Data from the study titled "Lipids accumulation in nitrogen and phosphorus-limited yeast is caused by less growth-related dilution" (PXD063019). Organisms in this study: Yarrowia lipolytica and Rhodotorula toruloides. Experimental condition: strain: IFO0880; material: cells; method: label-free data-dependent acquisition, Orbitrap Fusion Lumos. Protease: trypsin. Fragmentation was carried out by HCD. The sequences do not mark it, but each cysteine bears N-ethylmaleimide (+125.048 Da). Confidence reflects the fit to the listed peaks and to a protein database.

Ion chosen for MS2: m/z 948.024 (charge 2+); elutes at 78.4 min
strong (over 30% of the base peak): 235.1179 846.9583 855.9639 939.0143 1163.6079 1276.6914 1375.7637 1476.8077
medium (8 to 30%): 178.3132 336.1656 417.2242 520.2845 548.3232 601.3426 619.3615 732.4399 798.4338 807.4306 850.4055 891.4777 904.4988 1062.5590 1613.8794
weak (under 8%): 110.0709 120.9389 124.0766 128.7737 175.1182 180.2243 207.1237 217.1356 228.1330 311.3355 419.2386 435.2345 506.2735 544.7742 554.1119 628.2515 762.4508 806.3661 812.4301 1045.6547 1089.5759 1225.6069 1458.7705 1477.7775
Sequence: IAPHTVITLVTNEMISR - confident, 99%
Modifications: none
Formula: C83H143N23O25S
Share of listed intensity explained: 83%
Bond coverage: 11 of 16
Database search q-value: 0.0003
Neutral mass: 1894.033 Da
Assignments:
- 855.9639: y(15)²⁺
- 1276.6914: y(11)
- 846.9583: y(15)-H2O²⁺
- 1163.6079: y(10)
- 1476.8077: y(13)
- 235.1179: internal PH
- 1375.7637: y(12)
- 939.0143: prec-H2O²⁺
- 850.4055: y(7)
- 1062.5590: y(9)
- 807.4306: y(14)²⁺
- 601.3426: b(6)-H2O
- 732.4399: b(7)
- 1613.8794: y(14)
- 619.3615: b(6)
- 891.4777: y(16)²⁺
- 336.1656: internal PHT
- 520.2845: b(5)
- 798.4338: y(14)-H2O²⁺
- 435.2345: internal PHTV
- 110.0709: Imm-H
- 175.1182: y(1)
- 419.2386: b(4)
- 506.2735: y(4)
- 1458.7705: y(13)-H2O
- 1045.6547: b(10)
- 207.1237: internal PH-CO